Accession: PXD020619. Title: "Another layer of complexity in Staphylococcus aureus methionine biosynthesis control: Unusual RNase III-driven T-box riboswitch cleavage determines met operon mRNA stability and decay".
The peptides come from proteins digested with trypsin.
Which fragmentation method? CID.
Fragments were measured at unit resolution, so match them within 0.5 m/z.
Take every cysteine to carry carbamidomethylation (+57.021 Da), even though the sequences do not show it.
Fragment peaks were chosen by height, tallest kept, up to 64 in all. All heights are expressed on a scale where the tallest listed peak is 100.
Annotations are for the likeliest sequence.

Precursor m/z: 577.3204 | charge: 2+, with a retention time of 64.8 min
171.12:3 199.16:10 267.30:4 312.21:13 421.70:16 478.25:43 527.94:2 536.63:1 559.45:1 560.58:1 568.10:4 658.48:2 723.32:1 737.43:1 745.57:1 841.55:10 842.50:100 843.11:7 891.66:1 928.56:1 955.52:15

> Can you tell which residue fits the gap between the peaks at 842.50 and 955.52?
The spacing comes out at 113.02. That corresponds to leucine or isoleucine (L/I), residue mass 113.08.

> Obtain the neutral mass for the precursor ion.
In daltons, 1152.626, from (m/z − 1.00728) × 2.

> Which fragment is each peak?
658.48: y(6); 842.50: y(8); 421.70: y(8)^2; 955.52: y(9); 199.16: b(2); 312.21: b(3); 928.56: b(9); 171.12: a(2); 478.25: y(9)^2 or b(5)-H2O

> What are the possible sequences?
1. VVIPSGPYDAK[Label:13C(6)15N(2)], 99%

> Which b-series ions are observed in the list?
b2, b3 and b9.

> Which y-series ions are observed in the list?
y6, y8 and y9.

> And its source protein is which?
Pyruvate dehydrogenase E1 component subunit beta (pdhB, P0A0A3), residues 145 to 155; it is shared, with other genes numbering 2.